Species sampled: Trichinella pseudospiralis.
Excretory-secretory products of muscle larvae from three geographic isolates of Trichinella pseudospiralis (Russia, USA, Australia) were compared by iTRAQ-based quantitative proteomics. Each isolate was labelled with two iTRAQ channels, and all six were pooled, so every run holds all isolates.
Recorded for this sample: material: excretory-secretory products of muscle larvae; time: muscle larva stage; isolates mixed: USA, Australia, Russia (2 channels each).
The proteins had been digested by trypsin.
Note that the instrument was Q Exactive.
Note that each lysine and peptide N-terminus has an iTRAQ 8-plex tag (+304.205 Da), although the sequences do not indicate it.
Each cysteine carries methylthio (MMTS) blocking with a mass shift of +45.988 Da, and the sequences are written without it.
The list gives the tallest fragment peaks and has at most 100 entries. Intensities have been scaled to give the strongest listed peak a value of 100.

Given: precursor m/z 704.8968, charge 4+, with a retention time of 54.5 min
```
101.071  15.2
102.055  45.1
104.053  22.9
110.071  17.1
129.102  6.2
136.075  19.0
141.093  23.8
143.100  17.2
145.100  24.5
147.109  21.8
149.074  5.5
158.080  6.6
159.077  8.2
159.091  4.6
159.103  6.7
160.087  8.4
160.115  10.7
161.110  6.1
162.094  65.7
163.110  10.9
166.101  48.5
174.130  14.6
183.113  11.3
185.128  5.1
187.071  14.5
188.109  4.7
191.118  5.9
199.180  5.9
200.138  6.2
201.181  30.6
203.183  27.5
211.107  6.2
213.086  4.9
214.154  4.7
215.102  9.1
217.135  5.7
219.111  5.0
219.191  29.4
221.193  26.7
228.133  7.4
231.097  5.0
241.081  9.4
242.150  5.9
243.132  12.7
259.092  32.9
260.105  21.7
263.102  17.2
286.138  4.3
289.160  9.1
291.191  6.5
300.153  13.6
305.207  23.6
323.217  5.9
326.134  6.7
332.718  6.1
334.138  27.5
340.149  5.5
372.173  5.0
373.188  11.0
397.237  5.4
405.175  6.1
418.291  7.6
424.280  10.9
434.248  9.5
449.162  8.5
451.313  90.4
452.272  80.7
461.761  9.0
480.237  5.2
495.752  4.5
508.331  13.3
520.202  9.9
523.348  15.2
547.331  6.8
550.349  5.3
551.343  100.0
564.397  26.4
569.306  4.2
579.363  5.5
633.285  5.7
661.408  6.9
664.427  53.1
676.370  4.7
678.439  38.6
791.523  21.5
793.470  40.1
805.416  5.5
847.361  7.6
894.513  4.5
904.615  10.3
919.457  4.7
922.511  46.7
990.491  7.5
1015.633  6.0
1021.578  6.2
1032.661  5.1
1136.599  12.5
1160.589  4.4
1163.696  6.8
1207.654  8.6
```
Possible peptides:
#1 FVIEEVDAFDALMQLLNLK (99%)
Mods: only the fixed ones
Precursor mass error: -2.6 ppm
Matched intensity: 47%
Bonds covered: 14 of 18
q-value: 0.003
Residues whose order the peaks leave open: A8-L12
Ions assigned: {"101.071": "Imm-Q", "102.055": "Imm-E", "104.053": "Imm-M", "286.138": "int. VDA", "300.153": "int. DAL", "334.138": "int. DAF", "372.173": "int. IEE", "373.188": "int. LMQ", "405.175": "int. AFDA", "424.280": "a(1)", "449.162": "int. DAFD", "451.313": "y(1)", "452.272": "b(1)", "523.348": "a(2)", "551.343": "b(2)", "564.397": "y(2)", "661.408": "y(3)-NH3", "664.427": "b(3)", "678.439": "y(3)", "791.523": "y(4)", "793.470": "b(4)", "894.513": "a(5)", "904.615": "y(5)", "922.511": "b(5)", "1015.633": "y(6)-NH3", "1021.578": "b(6)", "1032.661": "y(6)", "1136.599": "b(7)", "1163.696": "y(7)"}